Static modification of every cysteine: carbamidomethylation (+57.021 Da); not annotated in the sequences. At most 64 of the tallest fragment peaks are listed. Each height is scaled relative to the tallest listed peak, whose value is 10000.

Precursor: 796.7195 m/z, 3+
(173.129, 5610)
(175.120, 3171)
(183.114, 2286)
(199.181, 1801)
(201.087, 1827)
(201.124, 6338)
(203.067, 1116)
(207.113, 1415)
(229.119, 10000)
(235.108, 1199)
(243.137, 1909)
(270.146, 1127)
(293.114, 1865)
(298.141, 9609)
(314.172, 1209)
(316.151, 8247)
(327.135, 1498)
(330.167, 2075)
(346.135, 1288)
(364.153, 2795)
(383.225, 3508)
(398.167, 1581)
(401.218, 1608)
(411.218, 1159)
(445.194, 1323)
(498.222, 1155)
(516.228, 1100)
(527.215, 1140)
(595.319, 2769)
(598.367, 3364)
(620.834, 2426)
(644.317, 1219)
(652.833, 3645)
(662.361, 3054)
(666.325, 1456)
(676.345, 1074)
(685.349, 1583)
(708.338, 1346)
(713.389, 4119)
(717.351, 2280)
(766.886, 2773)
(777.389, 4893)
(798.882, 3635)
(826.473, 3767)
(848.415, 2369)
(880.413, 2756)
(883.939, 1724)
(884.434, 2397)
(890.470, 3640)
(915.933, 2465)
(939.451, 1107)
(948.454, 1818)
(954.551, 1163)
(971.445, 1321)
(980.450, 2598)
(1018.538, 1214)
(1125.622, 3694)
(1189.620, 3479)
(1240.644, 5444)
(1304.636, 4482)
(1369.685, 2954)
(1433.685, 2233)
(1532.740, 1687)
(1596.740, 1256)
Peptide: LDSIEAYYEN[Deamidated]GNKIDM[Oxidation]NLLR, firm
Modified residues: deamidation on N10 and oxidation on M16; Chemical formula: C103H162N26O37S; Monoisotopic mass: 2387.1315 Da; Bonds covered: 13 of 19; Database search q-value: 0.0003; From protein: MORN repeat protein (HMPREF0397_0213, D5RAH8); Residues whose order the peaks leave open: L1-D2, G11-K13, M16-L19
Fragment annotation: y1 = 175.120, int(EA) = 201.087, a2 = 201.124, int(AY-CO) = 207.113, b2 = 229.119, int(AY) = 235.108, int(YE) = 293.114, b3-H2O = 298.141, int(IEA) = 314.172, b3 = 316.151, int(AYY) = 398.167, b4-H2O = 411.218, y10++ = 595.319, y5-CH4SO = 598.367, y11-CH4SO++ = 620.834, y11-NH3++ = 644.317, y11++ = 652.833, y5 = 662.361, y12-CH4SO++ = 685.349, y12-H2O++ = 708.338, y6-CH4SO = 713.389, y12++ = 717.351, y13-CH4SO++ = 766.886, y6 = 777.389, y13++ = 798.882, y7-CH4SO = 826.473, y14-CH4SO++ = 848.415, y14++ = 880.413, y15-CH4SO++ = 883.939, y15-CH4SO++ 13C = 884.434, y7 = 890.470, y15++ = 915.933, y16-CH4SO++ = 948.454, y16-H2O++ = 971.445, y16++ = 980.450, y10 = 1189.620, y11 = 1304.636, y12 = 1433.685, y13 = 1596.740

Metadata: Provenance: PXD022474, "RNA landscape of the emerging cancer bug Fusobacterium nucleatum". The sample was taken from Fusobacterium nucleatum subsp. nucleatum ATCC 23726. The sample: strain: ATCC 23726. Digestion: trypsin. Instrument used: Orbitrap Fusion. Fragmentation used: HCD.